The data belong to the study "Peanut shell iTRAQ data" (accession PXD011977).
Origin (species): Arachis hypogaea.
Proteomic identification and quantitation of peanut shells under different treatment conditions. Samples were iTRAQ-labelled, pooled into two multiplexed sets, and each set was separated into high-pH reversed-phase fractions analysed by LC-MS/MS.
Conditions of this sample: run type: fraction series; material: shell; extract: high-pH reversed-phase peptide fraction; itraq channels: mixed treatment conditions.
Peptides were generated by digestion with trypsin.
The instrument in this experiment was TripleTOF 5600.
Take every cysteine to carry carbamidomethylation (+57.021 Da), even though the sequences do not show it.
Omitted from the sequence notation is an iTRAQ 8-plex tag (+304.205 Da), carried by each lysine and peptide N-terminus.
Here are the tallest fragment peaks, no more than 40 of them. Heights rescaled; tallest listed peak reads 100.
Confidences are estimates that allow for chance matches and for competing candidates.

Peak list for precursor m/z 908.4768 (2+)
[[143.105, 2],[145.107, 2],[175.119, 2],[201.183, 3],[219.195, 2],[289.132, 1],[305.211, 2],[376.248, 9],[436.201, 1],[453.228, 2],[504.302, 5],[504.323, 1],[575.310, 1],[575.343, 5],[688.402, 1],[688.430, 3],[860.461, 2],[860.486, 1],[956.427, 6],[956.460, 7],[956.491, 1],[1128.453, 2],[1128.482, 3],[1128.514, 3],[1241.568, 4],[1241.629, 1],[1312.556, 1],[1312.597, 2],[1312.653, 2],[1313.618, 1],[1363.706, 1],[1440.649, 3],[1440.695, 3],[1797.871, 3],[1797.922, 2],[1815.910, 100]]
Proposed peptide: AQALGDSSSLEFMR, 99%
Modified residues: only the fixed ones | Calculated mass: 1814.9140 Da | Matched intensity: 28% | Bonds covered: 7 of 13
Fragment annotation:
[[143.105, 2] (?),[145.107, 2] (?),[175.119, 2] (y1),[201.183, 3] (?),[219.195, 2] (?),[289.132, 1] (y2-NH3),[305.211, 2] (tag ion),[376.248, 9] (b1),[436.201, 1] (y3-NH3),[453.228, 2] (y3),[504.302, 5] (b2),[504.323, 1] (?),[575.310, 1] (?),[575.343, 5] (b3),[688.402, 1] (?),[688.430, 3] (b4),[860.461, 2] (?),[860.486, 1] (b6),[956.427, 6] (?),[956.460, 7] (y8),[956.491, 1] (?),[1128.453, 2] (?),[1128.482, 3] (?),[1128.514, 3] (y10),[1241.568, 4] (y11),[1241.629, 1] (?),[1312.556, 1] (?),[1312.597, 2] (y12),[1312.653, 2] (?),[1313.618, 1] (?),[1363.706, 1] (b11),[1440.649, 3] (?),[1440.695, 3] (y13),[1797.871, 3] (?),[1797.922, 2] (?),[1815.910, 100] (?)]